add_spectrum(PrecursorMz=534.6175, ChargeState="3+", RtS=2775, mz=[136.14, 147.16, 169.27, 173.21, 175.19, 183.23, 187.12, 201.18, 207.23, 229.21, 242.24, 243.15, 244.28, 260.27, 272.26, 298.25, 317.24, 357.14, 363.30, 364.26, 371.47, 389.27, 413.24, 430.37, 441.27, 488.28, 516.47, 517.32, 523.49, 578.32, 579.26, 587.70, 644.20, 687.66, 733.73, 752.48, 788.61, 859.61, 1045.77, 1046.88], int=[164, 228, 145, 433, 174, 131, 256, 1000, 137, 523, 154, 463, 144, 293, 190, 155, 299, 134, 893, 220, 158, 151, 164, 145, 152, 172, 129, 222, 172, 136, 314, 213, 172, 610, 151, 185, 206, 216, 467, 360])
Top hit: VESLQGEAGDKVELK
Probability correct: 0.99
Also possible: none close
Elemental formula: C68H116N18O26 | Matched intensity: 58% | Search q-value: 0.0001 | Protein match: Large ribosomal subunit protein bL21 (rplU, Q9RY64) | Position in protein: 22-36 | Precursor neutral mass: 1600.831 Da | Residues whose order the peaks leave open: V1-E2, G6-E7, G9-K11
Matched peaks: y1 147.16 | a2 201.18 | b2 229.21 | y2-H2O 242.24 | y2 260.27 | b3-H2O 298.25 | b7-H2O++ 363.30 | y3 389.27 | y8++ 430.37 | y4 488.28 | y10++ 523.49 | y11++ 587.70 | y12++ 644.20 | y13++ 687.66 | y7 788.61 | y8 859.61 | y10 1045.77 | y10 isotope 1046.88

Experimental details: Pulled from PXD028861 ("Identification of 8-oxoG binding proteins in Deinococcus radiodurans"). Source species: Deinococcus radiodurans R1 = ATCC 13939 = DSM 20539. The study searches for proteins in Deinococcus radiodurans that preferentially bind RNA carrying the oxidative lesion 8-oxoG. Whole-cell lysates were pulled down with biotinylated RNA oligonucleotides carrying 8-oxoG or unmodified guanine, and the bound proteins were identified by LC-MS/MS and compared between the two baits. The digestion used trypsin. Fragmented using HCD. Fragments were measured at unit resolution, so match them within 0.5 m/z.